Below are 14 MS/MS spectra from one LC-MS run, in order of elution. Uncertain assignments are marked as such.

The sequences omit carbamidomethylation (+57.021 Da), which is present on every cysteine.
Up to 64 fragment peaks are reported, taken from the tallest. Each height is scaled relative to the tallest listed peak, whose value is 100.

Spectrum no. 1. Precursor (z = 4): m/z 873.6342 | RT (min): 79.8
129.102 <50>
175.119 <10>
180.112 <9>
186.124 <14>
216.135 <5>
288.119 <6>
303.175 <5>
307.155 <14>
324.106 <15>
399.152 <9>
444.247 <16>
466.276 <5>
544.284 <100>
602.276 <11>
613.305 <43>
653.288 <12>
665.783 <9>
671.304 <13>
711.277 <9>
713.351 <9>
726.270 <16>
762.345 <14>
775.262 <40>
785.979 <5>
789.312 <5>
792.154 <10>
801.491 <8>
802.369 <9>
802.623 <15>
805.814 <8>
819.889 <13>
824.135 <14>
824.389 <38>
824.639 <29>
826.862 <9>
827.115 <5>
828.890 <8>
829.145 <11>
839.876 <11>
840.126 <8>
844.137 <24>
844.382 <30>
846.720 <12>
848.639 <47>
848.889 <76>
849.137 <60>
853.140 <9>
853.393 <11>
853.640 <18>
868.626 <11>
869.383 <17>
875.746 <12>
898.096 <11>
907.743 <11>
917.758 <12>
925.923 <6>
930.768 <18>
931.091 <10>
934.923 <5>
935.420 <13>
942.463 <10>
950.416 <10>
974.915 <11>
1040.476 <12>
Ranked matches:
1) ADTEGKSPSHSSSNRPFT[Phospho]PPTSTGGSKS[Phospho]PGSAGR as its M+2 isotope: weak, 60%
2) ADTEGKSPSHSSSN[Deamidated]RPFT[Phospho]PPTSTGGSKS[Phospho]PGSAGR as its M+1 isotope: very weak, 15%
3) ADTEGKS[Phospho]PSHSSSNRPFTPPTSTGGSKS[Phospho]PGSAGR as its M+2 isotope: very weak, 10%
Interpreted peaks (top candidate): 175.119 y1+ | 288.119 b3+ | 303.175 y3+ | 307.155 y7-H3PO4++ | 399.152 b4-H2O+ | 544.284 y6+ | 602.276 b6+ | 613.305 y7-H3PO4+ | 671.304 b7-H2O+ | 711.277 y7+ | 713.351 y16-H3PO4++ | 762.345 y16++ | 848.639 parent-H3PO4++++ | 848.889 parent-H3PO4++++ isotope | 849.137 parent-H3PO4++++ 2nd isotope | 868.626 parent-H2O++++ | 925.923 y19-H3PO4++ | 934.923 b18-H3PO4++ | 935.420 b18-H3PO4++ isotope | 942.463 y11-H3PO4+ | 974.915 y19++

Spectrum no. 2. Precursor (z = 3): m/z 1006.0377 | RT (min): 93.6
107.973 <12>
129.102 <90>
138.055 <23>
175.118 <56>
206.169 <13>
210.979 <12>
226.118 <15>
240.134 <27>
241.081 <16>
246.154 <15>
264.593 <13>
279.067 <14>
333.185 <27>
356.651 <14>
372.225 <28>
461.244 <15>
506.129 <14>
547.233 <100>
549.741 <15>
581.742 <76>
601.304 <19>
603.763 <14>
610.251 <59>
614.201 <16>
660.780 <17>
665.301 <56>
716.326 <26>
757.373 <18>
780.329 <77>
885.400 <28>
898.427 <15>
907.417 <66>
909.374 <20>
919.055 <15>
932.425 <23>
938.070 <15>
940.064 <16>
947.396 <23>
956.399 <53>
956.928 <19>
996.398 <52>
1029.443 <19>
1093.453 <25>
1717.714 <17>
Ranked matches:
1) EKLQEEGGGS[Phospho]DEEETGS[Phospho]PSEDGM[Oxidation]QSAR as its M+1 isotope: moderate, 75%
2) EKLQEEGGGSDEEET[Phospho]GS[Phospho]PSEDGM[Oxidation]QSAR as its M+1 isotope: very weak, 15%
3) EKLQEEGGGS[Phospho]DEEET[Phospho]GSPSEDGM[Oxidation]QSAR as its M+1 isotope: very weak, 5%
Localization is not certain.
Interpreted peaks (top candidate): 175.118 y1+ | 240.134 b2-H2O+ | 246.154 y2+ | 333.185 y3+ | 461.244 y4+ | 547.233 y10++ | 581.742 y11-H3PO4++ | 601.304 y6-CH4SO+ | 610.251 y12-H3PO4++ | 660.780 y13-H3PO4++ | 665.301 y6+ | 716.326 y7-CH4SO+ | 757.373 b6+ | 780.329 y7+ | 909.374 y8+ | 996.398 y9+ | 1093.453 y10+

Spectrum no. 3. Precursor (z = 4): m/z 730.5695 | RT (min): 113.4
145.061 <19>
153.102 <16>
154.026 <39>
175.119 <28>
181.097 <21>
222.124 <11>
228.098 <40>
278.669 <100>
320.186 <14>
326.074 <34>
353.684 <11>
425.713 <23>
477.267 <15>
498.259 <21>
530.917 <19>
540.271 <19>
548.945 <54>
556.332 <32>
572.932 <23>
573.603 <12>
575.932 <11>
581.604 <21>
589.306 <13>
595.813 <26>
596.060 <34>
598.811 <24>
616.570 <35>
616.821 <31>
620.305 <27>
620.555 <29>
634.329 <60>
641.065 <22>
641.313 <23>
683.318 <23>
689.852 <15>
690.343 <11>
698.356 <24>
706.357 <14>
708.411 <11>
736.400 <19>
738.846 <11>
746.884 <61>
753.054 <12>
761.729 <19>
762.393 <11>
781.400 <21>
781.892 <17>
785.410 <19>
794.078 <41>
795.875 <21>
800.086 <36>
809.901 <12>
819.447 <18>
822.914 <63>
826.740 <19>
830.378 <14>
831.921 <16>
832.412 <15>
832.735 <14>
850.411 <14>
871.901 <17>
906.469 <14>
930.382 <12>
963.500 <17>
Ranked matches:
1) SGT[Phospho]PPRQGSITS[Phospho]PQANEQSVT[Phospho]PQRR: moderate, 75%
2) SGT[Phospho]PPRQGSITS[Phospho]PQANEQS[Phospho]VTPQRR: very weak, 10%
3) S[Phospho]GTPPRQGSITS[Phospho]PQANEQSVT[Phospho]PQRR: very weak, 5%
Localization is not certain.
Interpreted peaks (top candidate): 145.061 b2+ | 175.119 y1+ | 228.098 b3-H3PO4+ | 278.669 y4++ | 320.186 y5-H3PO4++ | 326.074 b3+ | 353.684 b7-H3PO4++ | 425.713 b9-H3PO4++ | 477.267 y8-H3PO4++ | 530.917 y13+++ | 556.332 y4+ | 598.811 y10-H3PO4++ | 634.329 y11-H3PO4++ | 683.318 y11++ | 698.356 y12-H3PO4++ | 706.357 b7-H3PO4+ | 746.884 y13-H3PO4++ | 795.875 y13++ | 830.378 y14-H3PO4++ | 850.411 b9-H3PO4+ | 930.382 b9-H2O+ | 963.500 b10-H3PO4+

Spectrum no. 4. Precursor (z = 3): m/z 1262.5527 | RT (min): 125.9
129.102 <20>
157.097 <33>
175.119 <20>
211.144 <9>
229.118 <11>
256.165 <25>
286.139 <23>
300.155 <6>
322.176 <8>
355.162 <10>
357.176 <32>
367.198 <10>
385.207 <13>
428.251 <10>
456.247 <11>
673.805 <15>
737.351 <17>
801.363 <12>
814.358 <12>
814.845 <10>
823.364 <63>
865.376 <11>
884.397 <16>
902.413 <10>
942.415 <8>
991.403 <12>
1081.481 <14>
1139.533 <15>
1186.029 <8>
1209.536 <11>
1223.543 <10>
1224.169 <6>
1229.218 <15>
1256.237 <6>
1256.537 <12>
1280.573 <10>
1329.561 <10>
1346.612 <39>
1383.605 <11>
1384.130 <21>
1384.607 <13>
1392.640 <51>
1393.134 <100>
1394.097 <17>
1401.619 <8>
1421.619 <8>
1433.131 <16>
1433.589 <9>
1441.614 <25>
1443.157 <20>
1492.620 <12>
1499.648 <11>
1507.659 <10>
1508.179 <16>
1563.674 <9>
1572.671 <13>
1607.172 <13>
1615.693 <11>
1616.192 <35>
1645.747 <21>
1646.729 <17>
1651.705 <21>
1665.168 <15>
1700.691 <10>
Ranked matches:
1) VGVEASEETPQTSSSSARPGT[Phospho]PSDHQSQEASQFER as its M+2 isotope: very weak, 35%
2) VGVEASEETPQTSS[Phospho]SSARPGTPSDHQSQEASQFER as its M+2 isotope: very weak, 15%
3) VGVEASEETPQTSSS[Phospho]SARPGTPSDHQSQEASQFER as its M+2 isotope: very weak, 15%
4) VGVEASEETPQTSSSS[Phospho]ARPGTPSDHQSQEASQFER as its M+2 isotope: very weak, 15%
Localization is not certain.
Interpreted peaks (top candidate): 129.102 a2+ | 157.097 b2+ | 175.119 y1+ | 229.118 internal VE | 256.165 b3+ | 286.139 internal GVE | 300.155 internal VEA | 357.176 internal GVEA | 367.198 b4-H2O+ | 385.207 b4+ | 428.251 a5+ | 456.247 b5+ | 673.805 y11++ | 737.351 y6+ | 801.363 b8+ | 814.358 y14-H2O++ | 814.845 y14-NH3++ | 823.364 y14++ | 884.397 b9-H2O+ | 902.413 b9+ | 1081.481 y9+ | 1186.029 y22-H3PO4++ | 1209.536 y10+ | 1229.218 parent-H3PO4+++ | 1346.612 y11+ | 1384.607 b14-H2O+ | 1392.640 y26-H3PO4++ | 1393.134 y26-H3PO4++ isotope | 1441.614 y26++ | 1443.157 y27-H3PO4++ | 1507.659 y28-H3PO4++ | 1615.693 y30-H3PO4++ | 1616.192 y30-H3PO4++ isotope

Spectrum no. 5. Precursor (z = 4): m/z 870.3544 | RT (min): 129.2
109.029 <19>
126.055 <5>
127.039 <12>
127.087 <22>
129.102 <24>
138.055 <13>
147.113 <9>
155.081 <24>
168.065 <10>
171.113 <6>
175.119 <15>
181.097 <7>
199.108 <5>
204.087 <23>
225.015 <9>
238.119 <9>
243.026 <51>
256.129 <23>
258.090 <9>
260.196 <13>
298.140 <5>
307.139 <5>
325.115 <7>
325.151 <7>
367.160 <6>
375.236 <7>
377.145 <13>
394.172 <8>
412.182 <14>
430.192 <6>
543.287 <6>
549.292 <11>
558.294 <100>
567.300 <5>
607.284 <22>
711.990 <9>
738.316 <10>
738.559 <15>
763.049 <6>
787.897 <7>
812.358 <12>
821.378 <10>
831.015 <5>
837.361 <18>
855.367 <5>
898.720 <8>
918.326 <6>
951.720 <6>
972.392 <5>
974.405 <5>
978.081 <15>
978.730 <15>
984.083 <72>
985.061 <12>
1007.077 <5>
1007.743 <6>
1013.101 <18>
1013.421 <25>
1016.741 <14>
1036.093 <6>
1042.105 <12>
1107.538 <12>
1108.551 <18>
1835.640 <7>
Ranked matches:
1) GPTSSPCEEEGDEGEEDRTSDLRDEAS[Phospho]SVTR as its M+1 isotope: very weak, 30%
2) GPTSSPCEEEGDEGEEDRTSDLRDEASS[Phospho]VTR as its M+1 isotope: very weak, 25%
Localization is not certain.
Interpreted peaks (top candidate): 127.087 a2+ | 155.081 b2+ | 175.119 y1+ | 238.119 b3-H2O+ | 256.129 b3+ | 325.151 b4-H2O+ | 375.236 y3+ | 412.182 b5-H2O+ | 430.192 b5+ | 558.294 y10-H3PO4++ | 607.284 y10++ | 787.897 y14-H3PO4++ | 1016.741 y26+++

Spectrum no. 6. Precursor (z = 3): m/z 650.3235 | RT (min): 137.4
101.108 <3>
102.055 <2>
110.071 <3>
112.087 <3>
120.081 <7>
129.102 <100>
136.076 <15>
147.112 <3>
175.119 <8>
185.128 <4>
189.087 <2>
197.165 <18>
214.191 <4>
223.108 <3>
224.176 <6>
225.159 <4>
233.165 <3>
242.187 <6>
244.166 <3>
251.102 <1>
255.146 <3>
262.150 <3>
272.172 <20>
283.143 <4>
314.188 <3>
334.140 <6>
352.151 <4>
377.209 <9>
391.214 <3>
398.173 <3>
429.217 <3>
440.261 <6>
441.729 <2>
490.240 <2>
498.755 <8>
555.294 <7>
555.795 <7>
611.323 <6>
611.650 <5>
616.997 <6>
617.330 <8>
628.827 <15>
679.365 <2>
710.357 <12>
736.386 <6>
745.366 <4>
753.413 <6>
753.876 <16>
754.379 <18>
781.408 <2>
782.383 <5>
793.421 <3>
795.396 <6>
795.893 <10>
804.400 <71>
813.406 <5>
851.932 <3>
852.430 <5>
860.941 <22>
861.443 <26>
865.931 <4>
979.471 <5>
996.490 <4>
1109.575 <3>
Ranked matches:
1) KITSYFLNEGS[Phospho]QARPR as its M+2 isotope: strong, 90%
Interpreted peaks: 101.108 a1+ | 102.055 immonium E | 112.087 immonium R-NH3 | 120.081 immonium F | 136.076 immonium Y | 175.119 y1+ | 189.087 internal TS | 214.191 a2+ | 223.108 internal SY-CO | 224.176 b2-H2O+ | 225.159 b2-NH3+ | 242.187 b2+ | 251.102 internal SY | 255.146 y2-NH3+ | 272.172 y2+ | 314.188 y5++ | 334.140 internal TSY-H2O | 352.151 internal TSY | 377.209 y7-H3PO4++ | 398.173 internal SYF | 441.729 y8-H3PO4++ | 498.755 y9-H3PO4++ | 555.294 y10-H3PO4++ | 555.795 y10-H3PO4++ isotope | 616.997 parent-H3PO4+++ | 617.330 parent-H3PO4+++ isotope | 628.827 y11-H3PO4++ | 710.357 y12-H3PO4++ | 753.413 y7-H3PO4+ | 753.876 y13-H3PO4++ | 754.379 y13-H3PO4++ isotope | 804.400 y14-H3PO4++ | 860.941 y15-H3PO4++ | 861.443 y15-H3PO4++ isotope | 996.490 y9-H3PO4+ | 1109.575 y10-H3PO4+

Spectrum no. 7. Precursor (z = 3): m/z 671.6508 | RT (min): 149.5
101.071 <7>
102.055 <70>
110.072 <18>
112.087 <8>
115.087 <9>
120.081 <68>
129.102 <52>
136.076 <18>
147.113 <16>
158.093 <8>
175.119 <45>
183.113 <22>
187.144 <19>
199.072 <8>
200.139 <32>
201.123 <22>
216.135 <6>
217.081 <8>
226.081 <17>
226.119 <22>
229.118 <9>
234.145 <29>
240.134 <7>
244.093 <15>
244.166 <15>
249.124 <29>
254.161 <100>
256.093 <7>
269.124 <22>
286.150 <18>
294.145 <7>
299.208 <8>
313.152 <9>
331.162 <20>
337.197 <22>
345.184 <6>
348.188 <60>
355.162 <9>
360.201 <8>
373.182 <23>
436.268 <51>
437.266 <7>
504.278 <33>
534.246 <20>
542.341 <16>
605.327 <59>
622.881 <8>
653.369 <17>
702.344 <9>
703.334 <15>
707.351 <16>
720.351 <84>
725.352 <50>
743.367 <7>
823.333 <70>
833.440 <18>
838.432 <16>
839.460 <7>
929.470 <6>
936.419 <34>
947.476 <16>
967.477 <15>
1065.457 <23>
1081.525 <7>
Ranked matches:
1) RPT[Phospho]VSSDLENIDTGVNSK as its M+1 isotope: strong, 95%
Interpreted peaks: 102.055 immonium E | 112.087 immonium R-NH3 | 129.102 y1-H2O+ | 147.113 y1+ | 199.072 internal DT-H2O | 201.123 internal DL-CO | 216.135 y2-H2O+ | 217.081 internal DT | 226.081 internal EN-H2O | 229.118 internal DL | 234.145 y2+ | 244.093 internal EN | 254.161 b2+ | 331.162 y3-NH3+ | 337.197 b3-H3PO4+ | 348.188 y3+ | 436.268 b4-H3PO4+ | 504.278 y5+ | 534.246 b4+ | 605.327 y6+ | 702.344 y7-H2O+ | 720.351 y7+ | 725.352 b7-H3PO4+ | 823.333 b7+ | 833.440 y8+ | 929.470 y9-H2O+ | 936.419 b8+ | 947.476 y9+ | 967.477 b9-H3PO4+ | 1065.457 b9+ | 1081.525 b10-H3PO4+

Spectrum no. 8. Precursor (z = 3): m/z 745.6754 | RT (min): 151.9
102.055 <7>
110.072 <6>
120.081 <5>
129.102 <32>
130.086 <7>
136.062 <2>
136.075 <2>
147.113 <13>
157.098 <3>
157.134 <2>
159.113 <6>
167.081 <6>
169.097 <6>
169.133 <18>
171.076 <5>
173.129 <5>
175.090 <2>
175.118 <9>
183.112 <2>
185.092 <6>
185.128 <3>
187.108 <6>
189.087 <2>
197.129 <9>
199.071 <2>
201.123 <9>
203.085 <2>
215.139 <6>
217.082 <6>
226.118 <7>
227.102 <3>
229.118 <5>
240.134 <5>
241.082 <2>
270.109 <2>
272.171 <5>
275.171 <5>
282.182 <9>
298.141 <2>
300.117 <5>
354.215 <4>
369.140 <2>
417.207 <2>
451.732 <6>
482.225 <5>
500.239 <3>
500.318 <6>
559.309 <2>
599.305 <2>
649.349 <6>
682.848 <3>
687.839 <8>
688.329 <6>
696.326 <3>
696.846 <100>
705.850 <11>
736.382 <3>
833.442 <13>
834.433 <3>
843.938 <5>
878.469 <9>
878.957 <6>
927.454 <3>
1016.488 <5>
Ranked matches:
1) VSITSEVESTSNS[Phospho]PSSSSLQK as its M+1 isotope: strong, 85%
Interpreted peaks: 102.055 immonium E | 129.102 y1-H2O+ | 130.086 y1-NH3+ | 147.113 y1+ | 159.113 a2+ | 169.097 b2-H2O+ | 187.108 b2+ | 275.171 y2+ | 282.182 b3-H2O+ | 451.732 y9-H3PO4++ | 599.305 b6-H2O+ | 649.349 y6+ | 736.382 y7+ | 833.442 y8+

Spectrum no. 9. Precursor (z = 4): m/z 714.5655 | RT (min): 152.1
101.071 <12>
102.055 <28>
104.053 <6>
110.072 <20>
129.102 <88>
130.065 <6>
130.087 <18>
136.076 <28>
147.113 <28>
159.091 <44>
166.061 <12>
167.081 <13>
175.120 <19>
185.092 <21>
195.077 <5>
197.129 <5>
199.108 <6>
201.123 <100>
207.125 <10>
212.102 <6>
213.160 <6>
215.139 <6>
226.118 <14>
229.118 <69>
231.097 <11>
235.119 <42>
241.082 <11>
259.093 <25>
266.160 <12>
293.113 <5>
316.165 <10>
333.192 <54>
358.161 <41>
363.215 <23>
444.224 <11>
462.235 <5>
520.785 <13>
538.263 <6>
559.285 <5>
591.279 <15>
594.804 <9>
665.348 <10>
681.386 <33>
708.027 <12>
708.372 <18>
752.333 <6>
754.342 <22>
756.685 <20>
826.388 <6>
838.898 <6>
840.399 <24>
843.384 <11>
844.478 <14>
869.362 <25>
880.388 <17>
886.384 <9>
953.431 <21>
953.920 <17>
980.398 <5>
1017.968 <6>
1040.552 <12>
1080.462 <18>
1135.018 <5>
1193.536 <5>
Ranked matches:
1) VEEMPHKPQKDEDLT[Phospho]QDYEEWK as its M+1 isotope: strong, 95%
Interpreted peaks: 101.071 immonium Q | 102.055 immonium E | 104.053 immonium M | 110.072 immonium H | 129.102 y1-H2O+ | 130.087 y1-NH3+ | 136.076 immonium Y | 147.113 y1+ | 159.091 immonium W | 201.123 a2+ | 207.125 internal PH-CO | 226.118 internal PQ | 229.118 b2+ | 231.097 internal EE-CO | 235.119 internal PH | 241.082 internal EE-H2O | 259.093 internal EE | 266.160 internal HK | 293.113 internal YE | 316.165 y2-NH3+ | 333.192 y2+ | 358.161 b3+ | 363.215 internal PHK | 444.224 y3-H2O+ | 462.235 y3+ | 591.279 y4+ | 754.342 y5+ | 838.898 b14++ | 869.362 y6+ | 953.431 y15-H3PO4++ | 980.398 y7-NH3+ | 1080.462 y8-H3PO4+

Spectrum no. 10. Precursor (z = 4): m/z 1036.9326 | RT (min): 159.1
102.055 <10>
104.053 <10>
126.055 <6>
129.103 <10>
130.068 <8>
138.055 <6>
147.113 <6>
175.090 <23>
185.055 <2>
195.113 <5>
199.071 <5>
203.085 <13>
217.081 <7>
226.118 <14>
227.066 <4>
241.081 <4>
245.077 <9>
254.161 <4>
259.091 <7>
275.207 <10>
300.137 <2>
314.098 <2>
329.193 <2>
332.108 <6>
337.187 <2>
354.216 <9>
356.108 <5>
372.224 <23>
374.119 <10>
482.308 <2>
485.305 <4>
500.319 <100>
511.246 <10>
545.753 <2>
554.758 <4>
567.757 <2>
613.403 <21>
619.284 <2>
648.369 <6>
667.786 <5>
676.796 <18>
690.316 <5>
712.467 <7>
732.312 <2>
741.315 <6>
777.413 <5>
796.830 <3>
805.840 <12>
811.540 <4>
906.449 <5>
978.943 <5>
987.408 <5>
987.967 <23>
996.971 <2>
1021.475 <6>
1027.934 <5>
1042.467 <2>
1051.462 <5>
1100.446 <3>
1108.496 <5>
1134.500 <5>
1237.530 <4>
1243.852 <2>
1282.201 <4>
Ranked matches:
1) MAPPPKEVEEDSEDEEMS[Phospho]EDEEDDSSGEEVVIPQKK as its M+2 isotope: very weak, 30%
2) MAPPPKEVEEDSEDEEMSEDEEDDSS[Phospho]GEEVVIPQKK as its M+2 isotope: very weak, 25%
3) MAPPPKEVEEDSEDEEMSEDEEDDS[Phospho]SGEEVVIPQKK as its M+2 isotope: very weak, 25%
4) MAPPPKEVEEDS[Phospho]EDEEMSEDEEDDSSGEEVVIPQKK as its M+2 isotope: very weak, 5%
Localization is not certain.
Interpreted peaks (top candidate): 102.055 immonium E | 104.053 immonium M | 129.103 y1-H2O+ | 147.113 y1+ | 175.090 a2+ | 203.085 b2+ | 275.207 y2+ | 300.137 b3+ | 314.098 internal EDS-H2O | 332.108 internal EDS | 354.216 internal PQK | 356.108 internal EED-H2O | 374.119 internal EED | 482.308 y4-H2O+ | 500.319 y4+ | 613.403 y5+ | 648.369 internal PPPKEV | 712.467 y6+ | 811.540 y7+ | 1051.462 y19-H3PO4++

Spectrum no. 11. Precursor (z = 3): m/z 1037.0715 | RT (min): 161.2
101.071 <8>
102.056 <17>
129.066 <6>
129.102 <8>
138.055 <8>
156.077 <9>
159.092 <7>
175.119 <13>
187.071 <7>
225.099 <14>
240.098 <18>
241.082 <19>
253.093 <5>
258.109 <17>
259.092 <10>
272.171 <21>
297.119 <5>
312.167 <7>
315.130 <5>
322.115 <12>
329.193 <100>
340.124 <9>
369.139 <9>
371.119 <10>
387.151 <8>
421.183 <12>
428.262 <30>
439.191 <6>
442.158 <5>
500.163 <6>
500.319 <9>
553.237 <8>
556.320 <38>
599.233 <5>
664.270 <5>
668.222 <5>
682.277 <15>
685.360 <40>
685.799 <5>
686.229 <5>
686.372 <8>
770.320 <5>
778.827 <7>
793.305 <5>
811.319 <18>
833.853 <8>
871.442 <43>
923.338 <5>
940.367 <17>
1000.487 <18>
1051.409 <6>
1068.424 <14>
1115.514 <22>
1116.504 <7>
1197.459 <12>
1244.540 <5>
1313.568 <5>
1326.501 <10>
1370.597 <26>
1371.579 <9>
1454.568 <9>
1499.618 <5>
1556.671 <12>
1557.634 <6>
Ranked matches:
1) N[Deamidated]HS[Phospho]VNEEEQEEQGEGSEDEWEQVGPR as its M+1 isotope: strong, 90%
Interpreted peaks: 101.071 immonium Q | 102.056 immonium E | 159.092 immonium W | 175.119 y1+ | 187.071 internal GE | 225.099 a2+ | 240.098 internal EQ-H2O | 241.082 internal EE-H2O | 253.093 b2+ | 258.109 internal EQ | 259.092 internal EE | 272.171 y2+ | 297.119 internal EQG-H2O | 312.167 y3-NH3+ | 315.130 internal EQG | 322.115 b3-H3PO4+ | 329.193 y3+ | 369.139 internal EEQ-H2O | 387.151 internal EEQ | 421.183 b4-H3PO4+ | 428.262 y4+ | 556.320 y5+ | 664.270 b6-H3PO4+ | 685.360 y6+ | 685.799 y12-H2O++ | 778.827 y14-H2O++ | 793.305 b7-H3PO4+ | 871.442 y7+ | 1000.487 y8+ | 1115.514 y9+ | 1313.568 y11-H2O+ | 1370.597 y12-H2O+ | 1371.579 y12-NH3+ | 1556.671 y14-H2O+ | 1557.634 y14-NH3+

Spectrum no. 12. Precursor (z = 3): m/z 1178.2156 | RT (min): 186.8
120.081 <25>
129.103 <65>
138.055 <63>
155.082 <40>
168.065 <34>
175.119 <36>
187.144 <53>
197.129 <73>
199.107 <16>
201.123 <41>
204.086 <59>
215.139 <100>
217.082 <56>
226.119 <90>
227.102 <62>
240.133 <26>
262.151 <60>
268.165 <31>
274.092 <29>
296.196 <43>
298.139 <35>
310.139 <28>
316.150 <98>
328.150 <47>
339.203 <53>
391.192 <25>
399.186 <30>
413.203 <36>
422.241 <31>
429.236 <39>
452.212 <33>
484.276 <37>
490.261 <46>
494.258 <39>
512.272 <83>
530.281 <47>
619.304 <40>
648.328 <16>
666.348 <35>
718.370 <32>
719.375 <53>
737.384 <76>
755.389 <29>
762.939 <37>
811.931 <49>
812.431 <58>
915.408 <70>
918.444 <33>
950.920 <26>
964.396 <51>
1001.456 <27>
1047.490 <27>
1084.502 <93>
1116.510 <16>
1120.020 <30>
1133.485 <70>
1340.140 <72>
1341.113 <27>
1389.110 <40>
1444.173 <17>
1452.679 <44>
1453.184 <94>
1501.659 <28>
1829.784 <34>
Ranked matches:
1) LTVDTPGAPETLAPVAAPEEDKDS[Phospho]EAEVEVESR as its M+1 isotope: very strong, 99%
Interpreted peaks: 155.082 internal PG | 175.119 y1+ | 187.144 a2+ | 197.129 b2-H2O+ | 199.107 internal TP | 201.123 internal TV | 215.139 b2+ | 217.082 internal DT | 226.119 internal PGA | 227.102 internal PE | 240.133 internal AAP | 262.151 y2+ | 268.165 internal APV | 296.196 b3-H2O+ | 298.139 internal APE | 310.139 internal PET-H2O | 316.150 internal TVD | 328.150 internal PET | 339.203 internal APVA | 391.192 y3+ | 399.186 internal APET | 413.203 internal VDTP | 429.236 b4+ | 452.212 internal PGAPE | 490.261 y4+ | 512.272 b5-H2O+ | 530.281 b5+ | 619.304 y5+ | 666.348 b7-H2O+ | 718.370 y6+ | 719.375 y6+ isotope | 737.384 b8-H2O+ | 755.389 b8+ | 915.408 y16-H3PO4++ | 918.444 y8+ | 950.920 y17-H3PO4++ | 964.396 y16++ | 1047.490 y9+ | 1084.502 y20-H3PO4++ | 1116.510 y10-H3PO4+ | 1120.020 y21-H3PO4++ | 1133.485 y20++ | 1340.140 y25-H3PO4++ | 1389.110 y25++ | 1452.679 y28-H3PO4++ | 1453.184 y28-H3PO4++ isotope | 1501.659 y28++ | 1829.784 y16-H3PO4+

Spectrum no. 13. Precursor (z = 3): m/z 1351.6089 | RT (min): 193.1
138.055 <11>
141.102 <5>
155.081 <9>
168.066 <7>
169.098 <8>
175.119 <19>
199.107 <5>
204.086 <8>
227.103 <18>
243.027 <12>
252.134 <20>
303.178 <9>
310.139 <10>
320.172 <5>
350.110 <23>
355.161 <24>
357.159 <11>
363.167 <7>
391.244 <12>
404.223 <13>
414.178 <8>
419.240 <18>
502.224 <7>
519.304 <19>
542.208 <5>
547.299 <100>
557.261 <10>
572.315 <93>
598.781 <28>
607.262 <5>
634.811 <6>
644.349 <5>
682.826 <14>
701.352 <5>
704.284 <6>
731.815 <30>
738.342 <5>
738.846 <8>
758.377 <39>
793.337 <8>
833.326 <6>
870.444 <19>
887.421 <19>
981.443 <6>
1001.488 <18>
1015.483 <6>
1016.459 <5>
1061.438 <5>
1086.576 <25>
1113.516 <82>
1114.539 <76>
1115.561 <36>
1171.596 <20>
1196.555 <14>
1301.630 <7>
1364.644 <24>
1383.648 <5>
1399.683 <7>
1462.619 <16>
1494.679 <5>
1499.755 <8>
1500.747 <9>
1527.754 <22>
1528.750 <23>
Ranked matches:
1) RYVEPPEMIGPM[Oxidation]LPEQFSDEVEPAT[Phospho]PEEGEPATQR as its M+1 isotope: strong, 85%
Interpreted peaks: 141.102 internal PA-CO | 155.081 internal GP | 169.098 internal PA | 175.119 y1+ | 199.107 internal EP-CO | 227.103 internal EP | 303.178 y2+ | 320.172 b2+ | 350.110 internal PAT[Phospho] | 355.161 internal PEQ | 363.167 internal QFS | 391.244 a3+ | 404.223 y3+ | 419.240 b3+ | 542.208 internal PEEGE | 557.261 y10++ | 572.315 y5+ | 598.781 y11-H3PO4++ | 682.826 y13-H3PO4++ | 701.352 y6+ | 704.284 internal PEQFSD | 731.815 y13++ | 758.377 y7+ | 887.421 y8+ | 1016.459 y9+ | 1113.516 y10+ | 1115.561 b9+ | 1196.555 y11-H3PO4+ | 1364.644 y13-H3PO4+ | 1462.619 y13+

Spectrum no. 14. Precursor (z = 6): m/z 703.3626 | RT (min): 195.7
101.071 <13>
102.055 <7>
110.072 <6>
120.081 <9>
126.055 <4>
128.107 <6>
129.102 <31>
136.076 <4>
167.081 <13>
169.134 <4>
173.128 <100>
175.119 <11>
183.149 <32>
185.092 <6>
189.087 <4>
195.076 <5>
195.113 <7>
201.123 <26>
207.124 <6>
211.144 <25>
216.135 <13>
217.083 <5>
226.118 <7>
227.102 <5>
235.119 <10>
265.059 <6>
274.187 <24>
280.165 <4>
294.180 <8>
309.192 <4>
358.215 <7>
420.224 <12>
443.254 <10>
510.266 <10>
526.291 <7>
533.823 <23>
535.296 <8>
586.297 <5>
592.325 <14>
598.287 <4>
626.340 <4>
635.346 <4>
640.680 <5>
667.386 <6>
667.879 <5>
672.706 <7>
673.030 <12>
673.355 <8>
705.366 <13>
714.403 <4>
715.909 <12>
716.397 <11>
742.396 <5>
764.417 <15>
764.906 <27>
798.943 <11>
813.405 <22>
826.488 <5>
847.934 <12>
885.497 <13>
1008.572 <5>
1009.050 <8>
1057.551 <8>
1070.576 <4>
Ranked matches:
1) TVPLFPHPPVPSLSTSESKPPPQPS[Phospho]PPTS[Phospho]PVRTPLEVR as its M+2 isotope: moderate, 75%
2) TVPLFPHPPVPSLSTSESKPPPQPS[Phospho]PPT[Phospho]SPVRTPLEVR as its M+2 isotope: very weak, 10%
Localization is not certain.
Interpreted peaks (top candidate): 101.071 immonium Q | 102.055 immonium E | 110.072 immonium H | 120.081 immonium F | 173.128 a2+ | 175.119 y1+ | 201.123 b2+ | 274.187 y2+ | 280.165 b3-H2O+ | 294.180 internal PPV | 358.215 internal PLF | 420.224 internal PPPQ | 510.266 y13+++ | 533.823 y9++ | 592.325 internal PLFPH | 598.287 y15+++ | 626.340 b12-H2O++ | 635.346 b12++ | 667.386 y12-H3PO4++ | 714.403 y6+ | 715.909 y13-H3PO4++ | 764.906 y13++ | 847.934 y15-H3PO4++ | 1057.551 y19-H3PO4++

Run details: Source organism: Homo sapiens. Recorded for this sample: health: multiple myeloma; strain: AMO-1; extract: phosphopeptide enrichment (Fe3+-IMAC). The peptides come from proteins digested with trypsin. Fragmentation was carried out by HCD, with Q Exactive Plus as the instrument.